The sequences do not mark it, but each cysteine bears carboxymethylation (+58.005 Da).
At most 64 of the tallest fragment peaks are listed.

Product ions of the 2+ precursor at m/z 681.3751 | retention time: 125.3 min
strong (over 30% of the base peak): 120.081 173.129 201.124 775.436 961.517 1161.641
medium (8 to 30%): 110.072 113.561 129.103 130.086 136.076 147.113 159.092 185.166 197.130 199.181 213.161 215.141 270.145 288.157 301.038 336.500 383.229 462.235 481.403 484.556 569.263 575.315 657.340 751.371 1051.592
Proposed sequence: TVSLWSLINSNK (0.99)
Mods: none | Calculated monoisotopic mass: 1360.7351 Da | Explained intensity: 64% | Organism: Homo sapiens | Order taken from the database: T1-V2, S6-L7, N9-N11
Matched peaks: a2 at 173.129, b2 at 201.124, y10 at 1161.641, y8 at 961.517, y7 at 775.436, y4 at 462.235, b3 at 288.157, y5 at 575.315, b3-H2O at 270.145, y1-H2O at 129.103, y1 at 147.113, imm W at 159.092, b4-H2O at 383.229, y1-NH3 at 130.086

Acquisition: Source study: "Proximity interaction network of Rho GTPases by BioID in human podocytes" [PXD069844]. Sample: Homo sapiens. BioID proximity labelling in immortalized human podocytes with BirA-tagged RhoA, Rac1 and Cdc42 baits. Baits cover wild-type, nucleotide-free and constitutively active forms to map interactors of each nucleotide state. The sample: material: immortalized podocytes, streptavidin pulldown; treatment: BioID bait Rac1; genotype: wild type. Proteins were subjected to digestion with trypsin. Which instrument? Orbitrap Fusion.